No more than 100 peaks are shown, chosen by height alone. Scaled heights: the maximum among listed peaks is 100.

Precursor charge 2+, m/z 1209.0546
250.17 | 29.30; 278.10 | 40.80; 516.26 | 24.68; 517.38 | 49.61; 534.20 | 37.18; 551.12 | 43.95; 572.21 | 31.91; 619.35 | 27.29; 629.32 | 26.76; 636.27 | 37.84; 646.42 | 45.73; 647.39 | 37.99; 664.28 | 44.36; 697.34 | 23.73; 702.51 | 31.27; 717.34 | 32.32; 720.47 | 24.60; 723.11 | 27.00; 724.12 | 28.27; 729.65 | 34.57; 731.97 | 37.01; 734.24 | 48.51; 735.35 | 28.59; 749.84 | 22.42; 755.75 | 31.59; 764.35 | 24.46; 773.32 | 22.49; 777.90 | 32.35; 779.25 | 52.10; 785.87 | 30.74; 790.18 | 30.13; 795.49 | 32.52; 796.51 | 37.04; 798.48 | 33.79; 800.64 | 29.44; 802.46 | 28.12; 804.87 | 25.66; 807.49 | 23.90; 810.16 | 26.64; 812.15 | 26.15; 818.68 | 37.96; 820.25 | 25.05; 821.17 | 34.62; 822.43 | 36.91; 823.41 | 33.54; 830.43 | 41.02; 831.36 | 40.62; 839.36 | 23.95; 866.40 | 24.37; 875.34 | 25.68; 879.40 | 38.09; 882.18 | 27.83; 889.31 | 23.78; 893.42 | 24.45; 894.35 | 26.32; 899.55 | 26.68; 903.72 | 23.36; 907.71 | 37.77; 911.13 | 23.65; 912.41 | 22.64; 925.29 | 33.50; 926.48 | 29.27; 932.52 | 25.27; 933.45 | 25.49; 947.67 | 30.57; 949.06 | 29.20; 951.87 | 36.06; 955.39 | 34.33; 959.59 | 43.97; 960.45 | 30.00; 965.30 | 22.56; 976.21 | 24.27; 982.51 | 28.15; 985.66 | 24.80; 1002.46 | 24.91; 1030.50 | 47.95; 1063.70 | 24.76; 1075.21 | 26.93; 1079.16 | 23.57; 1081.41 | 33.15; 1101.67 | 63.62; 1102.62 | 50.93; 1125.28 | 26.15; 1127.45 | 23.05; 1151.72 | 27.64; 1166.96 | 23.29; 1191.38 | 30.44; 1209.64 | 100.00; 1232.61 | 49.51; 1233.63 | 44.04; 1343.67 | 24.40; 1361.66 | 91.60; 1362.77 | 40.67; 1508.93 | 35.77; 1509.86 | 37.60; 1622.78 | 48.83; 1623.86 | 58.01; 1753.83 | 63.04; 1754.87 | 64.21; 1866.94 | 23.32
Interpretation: NYTGDIMNFEMAAELAEAEGIK (99%)
Modified residues: none
Formula: C104H161N25O37S2
Theoretical neutral mass: 2416.0927 Da
Error: +0.8 ppm
Stretches of unproven order: N1-Y2, T3-D5, A18-K22
Annotation: 1361.66: y13; 1754.87: y16 isotope; 1101.67: y11; 1753.83: y16; 1623.86: y15 isotope; 1102.62: y11 isotope; 517.38: y5; 1232.61: y12; 1622.78: y15; 1030.50: y10; 646.42: y6; 664.28: b6; 1233.63: y12 isotope; 959.59: y9; 551.12: b5; 830.43: y8; 278.10: b2; 1362.77: y13 isotope; 636.27: a6; 1509.86: y14 isotope; 534.20: b5-NH3; 1508.93: y14; 717.34: y7; 960.45: y9 isotope; 250.17: a2; 629.32: y6-NH3; 812.15: y15²⁺; 1343.67: y13-H2O; 1866.94: y17

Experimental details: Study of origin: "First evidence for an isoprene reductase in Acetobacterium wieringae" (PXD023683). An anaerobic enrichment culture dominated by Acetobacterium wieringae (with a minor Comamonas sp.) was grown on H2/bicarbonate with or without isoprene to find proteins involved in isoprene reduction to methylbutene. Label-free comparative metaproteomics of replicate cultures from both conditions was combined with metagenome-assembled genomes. The sample: organism: enrichment culture (Acetobacterium wieringae and Comamonas sp.); material: cells; medium: H2/bicarbonate minimal medium; treatment: no isoprene; time: 10 days. Proteins were proteolysed with trypsin. Which instrument and fragmentation? Orbitrap Fusion Lumos and HCD. Fragment m/z values are accurate only to about 0.5.